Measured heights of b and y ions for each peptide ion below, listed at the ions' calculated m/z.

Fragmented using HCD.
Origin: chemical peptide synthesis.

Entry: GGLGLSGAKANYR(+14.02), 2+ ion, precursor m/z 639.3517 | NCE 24
-----
189.135 [5] [y1+]
228.134 [4] [b3+]
285.156 [29] [b4+]
398.240 [27] [b5+]
440.735 [37] [y8++]
466.241 [11] [y3+]
485.272 [14] [b6+]
497.277 [24] [y9++]
525.788 [78] [y10++]
537.278 [31] [y4+]
542.293 [4] [b7+]
582.330 [32] [y11++]
610.841 [13] [y12++]
613.330 [4] [b8+]
665.373 [25] [y5+]
736.410 [13] [y6+]
741.425 [4] [b9+]
793.432 [65] [y7+]
880.464 [100] [y8+]
993.548 [11] [y9+]
1050.569 [12] [y10+]
1089.569 [4] [b12+]
-----

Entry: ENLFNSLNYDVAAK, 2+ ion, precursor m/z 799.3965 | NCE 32
-----
147.113 [10] [y1+]
218.150 [14] [y2+]
244.093 [100] [b2+]
289.187 [30] [y3+]
357.177 [41] [b3+]
388.255 [25] [y4+]
503.282 [18] [y5+]
504.245 [2] [b4+]
618.288 [2] [b5+]
666.346 [17] [y6+]
780.389 [32] [y7+]
893.473 [20] [y8+]
980.505 [32] [y9+]
1094.548 [46] [y10+]
1241.616 [29] [y11+]
1354.700 [5] [y12+]
-----

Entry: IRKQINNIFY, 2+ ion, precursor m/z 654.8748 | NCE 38
-----
182.081 [23] [y1+]
270.192 [13] [b2+]
320.219 [2] [b5++]
329.150 [29] [y2+]
377.240 [15] [b6++]
398.287 [7] [b3+]
434.262 [45] [b7++]
490.804 [11] [b8++]
526.346 [19] [b4+]
598.333 [2] [y9++]
639.430 [18] [b5+]
753.473 [31] [b6+]
867.516 [100] [b7+]
980.600 [15] [b8+]
1127.668 [3] [b9+]
-----

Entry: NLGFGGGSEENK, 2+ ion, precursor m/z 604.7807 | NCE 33
-----
147.113 [4] [y1+]
228.134 [100] [b2+]
261.156 [19] [y2+]
285.156 [41] [b3+]
390.198 [10] [y3+]
432.224 [2] [b4+]
462.707 [4] [y9++]
519.241 [5] [y4+]
547.759 [1] [y11++]
606.273 [5] [y5+]
663.294 [9] [y6+]
720.316 [20] [y7+]
777.337 [81] [y8+]
924.406 [28] [y9+]
981.427 [100] [y10+]
-----

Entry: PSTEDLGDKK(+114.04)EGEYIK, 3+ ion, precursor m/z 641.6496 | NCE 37
-----
147.113 [100] [y1+]
185.092 [45] [b2+]
260.197 [47] [y2+]
286.140 [15] [b3+]
423.260 [28] [y3+]
530.209 [37] [b5+]
552.303 [6] [y4+]
554.803 [9] [y8++]
609.324 [39] [y5+]
612.317 [6] [y9++]
640.828 [17] [y10++]
697.370 [20] [y11++]
738.367 [37] [y6+]
754.883 [16] [y12++]
815.342 [6] [b8+]
819.404 [11] [y13++]
832.376 [6] [b14++]
869.928 [13] [y14++]
913.444 [20] [y15++]
980.505 [31] [y7+]
1108.600 [14] [y8+]
1280.648 [32] [y10+]
-----